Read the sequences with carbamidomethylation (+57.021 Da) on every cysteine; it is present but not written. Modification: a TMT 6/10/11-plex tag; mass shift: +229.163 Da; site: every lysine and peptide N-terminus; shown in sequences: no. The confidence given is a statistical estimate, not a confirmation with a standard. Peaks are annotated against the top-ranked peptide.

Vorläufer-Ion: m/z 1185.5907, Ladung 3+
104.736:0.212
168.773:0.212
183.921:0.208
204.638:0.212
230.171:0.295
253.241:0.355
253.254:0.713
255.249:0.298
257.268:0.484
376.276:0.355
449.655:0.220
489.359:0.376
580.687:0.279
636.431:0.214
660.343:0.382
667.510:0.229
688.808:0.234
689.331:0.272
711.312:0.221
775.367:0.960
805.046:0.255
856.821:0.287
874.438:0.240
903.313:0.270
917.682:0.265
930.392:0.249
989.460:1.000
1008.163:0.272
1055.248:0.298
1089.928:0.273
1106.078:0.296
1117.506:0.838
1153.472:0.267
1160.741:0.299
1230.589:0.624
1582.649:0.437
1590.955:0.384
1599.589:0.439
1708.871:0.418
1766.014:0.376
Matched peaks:
376.276  y1 +K
489.359  y2 +I
636.431  y3 +F
660.343  b4
775.367  b5 +D
874.438  b6 +V
989.460  b7 +D
1117.506  b8 +Q
1230.589  b9 +L
230.171  cleaved tag
ID: LSDDDVDQLLQGQEDAQGNINYEEFIK
Conf.: 90%
Chemical formula: C148[13C]8H242N36[15N]2O56; Intensity explained: 36%; Cleavages seen: 9 of 26; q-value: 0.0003; From protein: Sulfhydryl light chain (MGAL_10B060016, A0A8B6FY03); Precursor neutral mass: 3553.750 Da; Residues whose order the peaks leave open: L1-D4, L10-E24

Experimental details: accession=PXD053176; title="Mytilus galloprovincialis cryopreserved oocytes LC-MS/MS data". Biological source: Mytilus galloprovincialis. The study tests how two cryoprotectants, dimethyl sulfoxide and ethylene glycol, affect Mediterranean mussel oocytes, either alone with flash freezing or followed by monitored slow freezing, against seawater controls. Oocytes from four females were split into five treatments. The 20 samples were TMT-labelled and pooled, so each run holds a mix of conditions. The proteins had been digested by trypsin. The data come from LTQ Orbitrap Elite.